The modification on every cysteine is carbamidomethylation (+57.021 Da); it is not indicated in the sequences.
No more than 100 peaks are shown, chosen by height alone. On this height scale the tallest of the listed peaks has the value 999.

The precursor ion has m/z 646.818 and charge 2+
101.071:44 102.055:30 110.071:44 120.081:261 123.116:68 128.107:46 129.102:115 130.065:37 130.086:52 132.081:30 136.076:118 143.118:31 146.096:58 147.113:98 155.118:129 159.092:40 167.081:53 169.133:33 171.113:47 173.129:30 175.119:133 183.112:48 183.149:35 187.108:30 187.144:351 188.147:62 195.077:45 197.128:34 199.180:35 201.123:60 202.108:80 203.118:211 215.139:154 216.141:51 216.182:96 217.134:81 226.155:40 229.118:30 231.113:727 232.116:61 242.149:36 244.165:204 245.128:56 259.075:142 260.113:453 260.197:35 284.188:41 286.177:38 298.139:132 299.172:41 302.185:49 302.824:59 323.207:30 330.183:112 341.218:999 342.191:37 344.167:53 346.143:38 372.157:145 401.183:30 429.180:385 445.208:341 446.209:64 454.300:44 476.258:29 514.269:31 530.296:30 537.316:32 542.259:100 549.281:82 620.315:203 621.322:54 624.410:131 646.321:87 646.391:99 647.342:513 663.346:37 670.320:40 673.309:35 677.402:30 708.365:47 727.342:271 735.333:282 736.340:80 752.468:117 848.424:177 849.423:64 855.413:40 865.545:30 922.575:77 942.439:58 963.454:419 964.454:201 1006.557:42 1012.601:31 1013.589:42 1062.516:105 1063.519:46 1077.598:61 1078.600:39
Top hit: (+26.02)-FGVDLDASTWR, 85%
Modified residues: an acetaldehyde adduct on the N-terminus | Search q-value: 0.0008 | Protein match: Trifunctional purine biosynthetic protein adenosine-3 (Gart, Q64737) | Location: 698-708 | Taxon: Mus musculus | Order not fixed by the main ion series: F1-G2, S8-W10
Peaks accounted for:
120.081,imm. F
146.096,a1
159.092,imm. W
175.119,y1
203.118,a2
231.113,b2
232.116,b2 isotope
302.185,a3
330.183,b3
344.167,y2-NH3
445.208,b4
446.209,b4 isotope
549.281,y4
620.315,y5
621.322,y5 isotope
735.333,y6
736.340,y6 isotope
848.424,y7
849.423,y7 isotope
963.454,y8
964.454,y8 isotope
1062.516,y9
1063.519,y9 isotope

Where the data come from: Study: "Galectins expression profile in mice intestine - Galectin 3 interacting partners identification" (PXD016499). The sample was prepared from Mus musculus. Conditions of this sample: strain: C57BL/6; material: jejunum enterocytes. Peptides were generated by digestion with trypsin. Fragmentation was carried out by HCD.